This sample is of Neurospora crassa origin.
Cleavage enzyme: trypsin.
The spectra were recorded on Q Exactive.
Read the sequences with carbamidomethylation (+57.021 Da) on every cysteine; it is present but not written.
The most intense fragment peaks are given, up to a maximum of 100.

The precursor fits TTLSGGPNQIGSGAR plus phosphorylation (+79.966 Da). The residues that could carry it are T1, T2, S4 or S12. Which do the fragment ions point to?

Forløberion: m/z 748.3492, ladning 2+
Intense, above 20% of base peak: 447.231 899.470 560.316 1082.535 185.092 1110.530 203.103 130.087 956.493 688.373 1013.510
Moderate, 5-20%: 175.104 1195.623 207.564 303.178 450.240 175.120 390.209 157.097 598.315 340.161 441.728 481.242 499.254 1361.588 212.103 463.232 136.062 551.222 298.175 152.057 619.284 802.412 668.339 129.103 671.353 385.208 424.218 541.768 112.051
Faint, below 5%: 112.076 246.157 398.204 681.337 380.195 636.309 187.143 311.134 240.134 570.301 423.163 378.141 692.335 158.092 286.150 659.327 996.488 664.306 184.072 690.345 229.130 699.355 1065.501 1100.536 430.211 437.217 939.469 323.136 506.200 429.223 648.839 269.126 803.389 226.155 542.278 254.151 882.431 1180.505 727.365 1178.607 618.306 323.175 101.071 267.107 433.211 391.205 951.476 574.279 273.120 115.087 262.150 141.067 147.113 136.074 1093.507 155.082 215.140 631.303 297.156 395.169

The peptide is TTLS[Phospho]GGPNQIGSGAR, with the modification on S4. S4, not T2, is consistent with b2 at 203.103 and y12 at 1180.505. Fits S4, not T1: b2 at 203.103 and y12 at 1180.505. Looking at y5 at 447.231, y6 at 560.316 and y9 at 899.470, the match is with S4, not with S12.

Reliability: 0.99
What each peak is: 447.231 = y5 | 899.470 = y9 | 560.316 = y6 | 1082.535 = y12-H3PO4 | 185.092 = b2-H2O | 203.103 = b2 | 956.493 = y10 | 688.373 = y7 | 1013.510 = y11 | 1195.623 = y13-H3PO4 | 303.178 = y3 | 450.240 = y9^2 | 175.120 = y1 | 390.209 = y4 | 598.315 = y13-H3PO4^2 | 340.161 = internal-PNQ | 441.728 = y9-NH3^2 | 499.254 = b6-H3PO4 | 212.103 = internal-PN | 298.175 = b3-H2O | 802.412 = y8 | 671.353 = y7-NH3 | 385.208 = b4-H3PO4 | 541.768 = y12-H3PO4^2 | 246.157 = y2 | 187.143 = internal-TL-CO | 158.092 = y1-NH3 | 286.150 = y3-NH3 | 996.488 = y11-NH3 | 229.130 = y2-NH3 | 699.355 = p-H3PO4^2 | 430.211 = y5-NH3 | 939.469 = y10-NH3 | 429.223 = y5-H2O | 648.839 = y14-H3PO4^2 | 269.126 = internal-GPN | 882.431 = y9-NH3 | 1180.505 = y12 | 101.071 = Q immonium | 951.476 = b10-H3PO4 | 273.120 = internal-GSGA | 155.082 = internal-GP | 215.140 = internal-TL